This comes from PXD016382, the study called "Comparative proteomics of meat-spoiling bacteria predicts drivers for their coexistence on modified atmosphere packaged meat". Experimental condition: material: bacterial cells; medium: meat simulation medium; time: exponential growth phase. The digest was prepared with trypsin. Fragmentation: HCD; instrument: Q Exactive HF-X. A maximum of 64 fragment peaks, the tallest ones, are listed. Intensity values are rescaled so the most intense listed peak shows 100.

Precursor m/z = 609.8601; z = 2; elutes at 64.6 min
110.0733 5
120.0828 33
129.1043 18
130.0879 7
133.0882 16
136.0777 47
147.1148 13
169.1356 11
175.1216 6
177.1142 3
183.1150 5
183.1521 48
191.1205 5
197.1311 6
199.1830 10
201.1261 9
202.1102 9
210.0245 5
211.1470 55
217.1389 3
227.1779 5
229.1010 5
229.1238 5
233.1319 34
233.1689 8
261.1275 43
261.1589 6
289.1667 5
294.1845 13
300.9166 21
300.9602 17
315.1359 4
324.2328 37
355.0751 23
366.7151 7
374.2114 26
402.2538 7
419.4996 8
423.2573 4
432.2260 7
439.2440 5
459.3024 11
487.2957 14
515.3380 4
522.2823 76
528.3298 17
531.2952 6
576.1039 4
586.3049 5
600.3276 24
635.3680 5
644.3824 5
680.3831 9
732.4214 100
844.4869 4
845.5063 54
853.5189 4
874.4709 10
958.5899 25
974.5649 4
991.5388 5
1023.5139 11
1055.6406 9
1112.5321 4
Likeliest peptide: YPILPLPMFK
Match confidence: near certain, 99%
Modifications: none; Chemical formula: C62H95N11O12S; Calculated mass: 1217.6882 Da; Share of listed intensity explained: 71%; Cleavages seen: 8 of 9; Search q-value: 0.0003; Order not shown by the fragments: P7-M8
Assignments: {"y1+ +K": 147.1148, "y2+ +F": 294.1845, "y4+ +PM": 522.2823, "y5+ +L": 635.3680, "y6+ +P": 732.4214, "y6++": 366.7151, "y7+ +L": 845.5063, "y7++": 423.2573, "y8+ +I": 958.5899, "y9+ +P": 1055.6406, "y9++": 528.3298, "b2+ +YP": 261.1275, "b3+ +I": 374.2114, "b4+ +L": 487.2957, "y1-H2O+": 129.1043, "y1-NH3+": 130.0879, "a2+": 233.1319, "a4+": 459.3024, "int. PI-CO": 183.1521, "int. IL-CO": 199.1830, "int. PI": 211.1470, "int. IL": 227.1779, "int. PIL": 324.2328, "int. PLPM": 439.2440, "Imm-F": 120.0828, "Imm-Y": 136.0777}